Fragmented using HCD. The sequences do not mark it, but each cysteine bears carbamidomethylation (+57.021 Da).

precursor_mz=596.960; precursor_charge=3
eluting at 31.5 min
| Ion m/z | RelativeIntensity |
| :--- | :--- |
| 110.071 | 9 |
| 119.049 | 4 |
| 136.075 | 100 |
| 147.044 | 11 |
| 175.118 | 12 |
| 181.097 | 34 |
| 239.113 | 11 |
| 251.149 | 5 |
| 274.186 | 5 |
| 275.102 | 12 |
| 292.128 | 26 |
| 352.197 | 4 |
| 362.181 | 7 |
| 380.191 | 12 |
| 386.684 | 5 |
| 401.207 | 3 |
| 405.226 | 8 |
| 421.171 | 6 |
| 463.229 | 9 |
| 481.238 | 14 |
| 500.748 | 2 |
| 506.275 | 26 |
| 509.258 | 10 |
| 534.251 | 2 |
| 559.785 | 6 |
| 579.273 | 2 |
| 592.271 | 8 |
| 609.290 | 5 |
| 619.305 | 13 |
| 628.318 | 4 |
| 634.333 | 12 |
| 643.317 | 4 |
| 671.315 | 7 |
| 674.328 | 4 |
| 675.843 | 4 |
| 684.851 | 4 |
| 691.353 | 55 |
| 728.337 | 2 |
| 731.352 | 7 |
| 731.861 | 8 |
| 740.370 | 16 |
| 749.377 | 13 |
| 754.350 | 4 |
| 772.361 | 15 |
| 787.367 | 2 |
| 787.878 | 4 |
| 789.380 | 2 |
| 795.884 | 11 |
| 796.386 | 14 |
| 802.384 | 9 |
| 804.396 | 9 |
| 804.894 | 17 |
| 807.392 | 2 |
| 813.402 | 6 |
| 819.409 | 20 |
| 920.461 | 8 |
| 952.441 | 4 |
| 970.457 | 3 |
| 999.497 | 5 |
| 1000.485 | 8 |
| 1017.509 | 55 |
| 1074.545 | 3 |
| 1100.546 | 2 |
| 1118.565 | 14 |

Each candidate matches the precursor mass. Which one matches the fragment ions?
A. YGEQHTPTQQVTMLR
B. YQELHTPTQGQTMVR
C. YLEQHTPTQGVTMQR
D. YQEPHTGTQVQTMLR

Answer: B (YQELHTPTQGQTMVR).

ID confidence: near certain, 99%
Explained peaks: 110.071 is H immonium | 136.075 is Y immonium | 175.118 is y1 | 239.113 is HT internal | 251.149 is LH internal | 274.186 is y2 | 275.102 is b2-NH3 | 292.128 is b2 | 352.197 is LHT internal | 362.181 is ELH-H2O internal | 380.191 is ELH internal | 386.684 is b6++ | 401.207 is y7-H2O++ | 405.226 is y3 | 421.171 is b3 | 481.238 is ELHT internal | 500.748 is y9-NH3++ | 506.275 is y4 | 509.258 is y9++ | 534.251 is b4 | 559.785 is y10++ | 619.305 is y11-H2O++ | 628.318 is y11++ | 634.333 is y5 | 643.317 is a5 | 671.315 is b5 | 674.328 is y6-NH3 | 675.843 is y12-H2O++ | 684.851 is y12++ | 691.353 is y6 | 740.370 is y13-H2O++ | 749.377 is y13++ | 754.350 is b6-H2O | 772.361 is b6 | 802.384 is y7-NH3 | 804.396 is y14-H2O++ | 804.894 is y14-NH3++ | 813.402 is y14++ | 819.409 is y7 | 920.461 is y8 | 952.441 is b8-H2O | 970.457 is b8 | 999.497 is y9-H2O | 1000.485 is y9-NH3 | 1017.509 is y9 | 1100.546 is y10-H2O | 1118.565 is y10